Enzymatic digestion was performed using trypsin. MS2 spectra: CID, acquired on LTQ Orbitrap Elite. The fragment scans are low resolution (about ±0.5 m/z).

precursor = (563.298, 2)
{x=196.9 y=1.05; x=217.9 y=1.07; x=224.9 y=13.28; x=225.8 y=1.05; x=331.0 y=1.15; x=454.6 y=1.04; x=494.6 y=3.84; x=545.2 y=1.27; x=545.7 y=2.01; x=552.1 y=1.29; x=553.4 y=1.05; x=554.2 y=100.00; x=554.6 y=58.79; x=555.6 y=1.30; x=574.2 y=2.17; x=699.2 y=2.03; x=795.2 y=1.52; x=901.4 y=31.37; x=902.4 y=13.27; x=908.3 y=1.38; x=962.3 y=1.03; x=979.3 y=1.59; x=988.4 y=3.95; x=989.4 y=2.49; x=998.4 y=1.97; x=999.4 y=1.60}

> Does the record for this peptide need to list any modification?
No modification to report.

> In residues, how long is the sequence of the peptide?
Its length is 11 residues.

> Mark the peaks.
224.9 b2; 494.6 y10++; 552.1 b5; 554.2 prec-H2O++; 574.2 y6; 795.2 b8; 901.4 y9; 902.4 y9 isotope; 908.3 b9; 979.3 b10; 988.4 y10; 989.4 y10 isotope

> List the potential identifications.
HSPTESGVLAK
Est. probability: 99%